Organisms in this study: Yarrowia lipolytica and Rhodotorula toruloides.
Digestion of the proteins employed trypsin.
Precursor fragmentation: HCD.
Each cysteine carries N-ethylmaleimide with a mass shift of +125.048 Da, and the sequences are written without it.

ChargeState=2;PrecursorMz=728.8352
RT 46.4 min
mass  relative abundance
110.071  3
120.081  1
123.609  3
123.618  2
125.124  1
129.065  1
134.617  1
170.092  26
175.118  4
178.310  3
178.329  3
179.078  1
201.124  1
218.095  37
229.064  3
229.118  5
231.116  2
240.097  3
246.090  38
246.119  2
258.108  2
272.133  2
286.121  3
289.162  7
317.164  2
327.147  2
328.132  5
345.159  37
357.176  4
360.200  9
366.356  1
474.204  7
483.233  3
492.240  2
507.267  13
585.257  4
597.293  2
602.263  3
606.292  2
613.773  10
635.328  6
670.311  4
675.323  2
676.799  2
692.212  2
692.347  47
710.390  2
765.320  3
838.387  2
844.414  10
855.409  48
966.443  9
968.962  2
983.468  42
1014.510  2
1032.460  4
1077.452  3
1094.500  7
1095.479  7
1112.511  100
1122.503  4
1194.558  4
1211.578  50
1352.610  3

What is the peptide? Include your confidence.
1) NMVEQYGQFANR (confidence 0.99)

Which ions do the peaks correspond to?
1112.511 -> y9 | 1211.578 -> y10 | 855.409 -> y7 | 692.347 -> y6 | 983.468 -> y8 | 246.090 -> b2 | 345.159 -> b3 | 218.095 -> a2 | 507.267 -> y4 | 966.443 -> y8-NH3 | 360.200 -> y3 | 1094.500 -> y9-H2O | 1095.479 -> y9-NH3 | 474.204 -> b4 | 289.162 -> y2 | 635.328 -> y5 | 229.118 -> internal VE | 328.132 -> b3-NH3 | 357.176 -> internal VEQ | 175.118 -> y1 | 1194.558 -> y10-NH3 | 602.263 -> b5 | 765.320 -> b6 | 240.097 -> internal EQ-H2O | 229.064 -> b2-NH3 | 327.147 -> b3-H2O | 492.240 -> y8^2+ | 675.323 -> y6-NH3 | 258.108 -> internal EQ | 317.164 -> a3 | 597.293 -> y10-H2O^2+ | 231.116 -> internal MV | 838.387 -> y7-NH3 | 606.292 -> y10^2+ | 272.133 -> y2-NH3 | 120.081 -> Imm-F | 201.124 -> internal VE-CO

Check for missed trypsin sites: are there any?
Zero missed sites.

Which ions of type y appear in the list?
y1, y2, y3, y4, y5, y6, y7, y8, y9 and y10.

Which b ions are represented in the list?
b2, b3, b4, b5 and b6.

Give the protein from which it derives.
Nonsense-mediated mRNA decay protein (Rt10032_c02g0863, A0A511KA65, Rhodotorula toruloides), residues 310 to 321; number of other genes with the same peptide: 2.